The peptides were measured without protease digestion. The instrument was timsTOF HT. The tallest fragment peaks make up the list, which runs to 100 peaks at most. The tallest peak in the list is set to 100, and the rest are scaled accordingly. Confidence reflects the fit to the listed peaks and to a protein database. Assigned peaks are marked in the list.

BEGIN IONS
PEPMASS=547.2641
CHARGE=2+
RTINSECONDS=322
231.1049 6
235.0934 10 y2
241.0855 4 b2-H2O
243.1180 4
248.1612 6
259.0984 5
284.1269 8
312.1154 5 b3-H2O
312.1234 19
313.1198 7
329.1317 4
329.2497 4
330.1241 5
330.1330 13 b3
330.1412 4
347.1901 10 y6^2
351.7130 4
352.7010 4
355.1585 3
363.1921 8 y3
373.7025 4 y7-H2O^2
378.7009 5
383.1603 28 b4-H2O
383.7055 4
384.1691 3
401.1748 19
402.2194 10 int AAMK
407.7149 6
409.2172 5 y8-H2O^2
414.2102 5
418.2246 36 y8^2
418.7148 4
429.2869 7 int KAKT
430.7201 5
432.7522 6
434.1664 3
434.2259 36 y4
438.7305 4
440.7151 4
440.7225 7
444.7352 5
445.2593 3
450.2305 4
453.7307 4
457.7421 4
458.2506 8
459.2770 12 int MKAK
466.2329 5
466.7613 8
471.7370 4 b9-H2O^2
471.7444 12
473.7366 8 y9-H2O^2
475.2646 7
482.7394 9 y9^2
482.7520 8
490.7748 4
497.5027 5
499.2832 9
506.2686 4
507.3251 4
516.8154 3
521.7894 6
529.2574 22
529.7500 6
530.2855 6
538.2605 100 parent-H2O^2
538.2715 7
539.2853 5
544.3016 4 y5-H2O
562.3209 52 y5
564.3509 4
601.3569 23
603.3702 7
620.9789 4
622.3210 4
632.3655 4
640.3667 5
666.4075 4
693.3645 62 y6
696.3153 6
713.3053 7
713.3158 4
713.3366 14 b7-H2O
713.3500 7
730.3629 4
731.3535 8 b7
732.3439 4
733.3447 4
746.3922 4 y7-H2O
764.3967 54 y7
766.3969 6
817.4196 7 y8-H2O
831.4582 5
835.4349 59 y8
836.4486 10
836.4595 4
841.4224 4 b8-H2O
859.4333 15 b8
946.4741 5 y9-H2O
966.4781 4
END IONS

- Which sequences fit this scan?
  - EEAAMKAKTD (0.99)

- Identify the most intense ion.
  The ion parent-H2O^2 gives the peak at m/z 538.2605; it corresponds to the whole peptide after loss of water.